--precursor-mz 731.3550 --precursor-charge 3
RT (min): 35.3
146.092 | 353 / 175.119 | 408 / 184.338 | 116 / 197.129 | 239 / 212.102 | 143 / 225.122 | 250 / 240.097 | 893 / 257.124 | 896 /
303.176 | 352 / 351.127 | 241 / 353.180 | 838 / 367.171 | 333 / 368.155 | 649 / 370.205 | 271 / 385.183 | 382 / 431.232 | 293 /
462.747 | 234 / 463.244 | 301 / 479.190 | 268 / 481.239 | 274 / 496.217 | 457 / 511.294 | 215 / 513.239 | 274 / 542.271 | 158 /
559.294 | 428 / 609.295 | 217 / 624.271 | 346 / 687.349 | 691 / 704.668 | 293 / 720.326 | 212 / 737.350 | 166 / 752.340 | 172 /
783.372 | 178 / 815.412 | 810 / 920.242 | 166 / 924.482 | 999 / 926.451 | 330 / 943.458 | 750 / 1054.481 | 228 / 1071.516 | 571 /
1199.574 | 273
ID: (-17.03)-QLQQQQQQQQQQQQQQR
Certainty: 99%
Mods: cyclisation to pyroglutamate on the N-terminus
Share of listed intensity explained: 59%
Bond coverage: 14 of 16
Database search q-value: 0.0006
Source protein: SBP-type domain-containing protein (CHLRE_07g335150v5, A0A2K3DK76)
Species: Chlamydomonas reinhardtii
Observed mass: 2191.043 Da
Residues the ladder does not order: Q1-L2
Labelled peaks:
m/z 175.119: y1
m/z 197.129: a2
m/z 225.122: b2
m/z 257.124: internal QQ
m/z 303.176: y2
m/z 353.180: b3
m/z 370.205: internal LQQ
m/z 385.183: internal QQQ
m/z 431.232: y3
m/z 481.239: b4
m/z 513.239: internal QQQQ
m/z 542.271: y4-NH3
m/z 559.294: y4
m/z 609.295: b5
m/z 687.349: y5
m/z 720.326: b6-NH3
m/z 737.350: b6
m/z 815.412: y6
m/z 926.451: y7-NH3
m/z 943.458: y7
m/z 1054.481: y8-NH3
m/z 1071.516: y8
m/z 1199.574: y9

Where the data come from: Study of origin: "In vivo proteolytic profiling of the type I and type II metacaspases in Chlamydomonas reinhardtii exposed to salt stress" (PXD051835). Sampled organism(s): Chlamydomonas reinhardtii. Enzymatic digestion was performed using trypsin. The data come from Q Exactive HF.